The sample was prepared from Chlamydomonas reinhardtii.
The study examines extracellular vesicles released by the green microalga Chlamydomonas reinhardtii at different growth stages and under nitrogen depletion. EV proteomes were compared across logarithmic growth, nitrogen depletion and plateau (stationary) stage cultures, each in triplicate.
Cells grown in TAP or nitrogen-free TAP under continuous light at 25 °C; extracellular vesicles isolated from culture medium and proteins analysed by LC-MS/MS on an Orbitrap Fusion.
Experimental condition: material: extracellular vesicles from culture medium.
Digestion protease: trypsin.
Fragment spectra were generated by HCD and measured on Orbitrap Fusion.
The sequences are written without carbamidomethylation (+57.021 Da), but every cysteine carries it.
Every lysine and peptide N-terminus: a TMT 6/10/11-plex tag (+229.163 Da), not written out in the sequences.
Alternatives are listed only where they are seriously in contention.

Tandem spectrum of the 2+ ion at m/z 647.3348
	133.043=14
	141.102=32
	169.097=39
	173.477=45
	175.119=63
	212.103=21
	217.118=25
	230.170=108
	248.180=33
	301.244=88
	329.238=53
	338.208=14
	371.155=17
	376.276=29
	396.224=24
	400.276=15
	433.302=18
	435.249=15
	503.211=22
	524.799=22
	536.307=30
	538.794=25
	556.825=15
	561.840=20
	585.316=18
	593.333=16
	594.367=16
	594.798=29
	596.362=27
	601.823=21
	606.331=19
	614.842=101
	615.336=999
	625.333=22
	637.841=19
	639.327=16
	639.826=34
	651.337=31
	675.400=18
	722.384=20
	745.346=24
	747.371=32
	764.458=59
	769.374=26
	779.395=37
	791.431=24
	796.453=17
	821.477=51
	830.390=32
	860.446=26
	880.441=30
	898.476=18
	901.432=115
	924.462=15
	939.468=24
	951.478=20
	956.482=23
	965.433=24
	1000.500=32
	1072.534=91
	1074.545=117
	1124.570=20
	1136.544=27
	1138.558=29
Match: VAM(ox)AGANCVR [90%]
Modified residues: oxidation on M3
Elemental formula: C49[13C]4H93N16[15N]O16S2
Precursor mass error: +1.4 ppm
Share of listed intensity explained: 52%
Backbone bonds with an ion: 5 of 9
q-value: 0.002
Order not fixed by the main ion series: A4-N7, C8-V9
Labelled peaks: 133.043 imm(C(cam)) | 175.119 y(1) | 230.170 intact tag | 301.244 a(1) | 329.238 b(1) | 400.276 b(2) | 615.336 precursor-CH4SO++ | 747.371 y(7) | 796.453 b(7)-CH4SO | 830.390 y(8)-CH4SO | 860.446 b(7) | 901.432 y(9)-CH4SO | 956.482 b(8)-CH4SO | 965.433 y(9)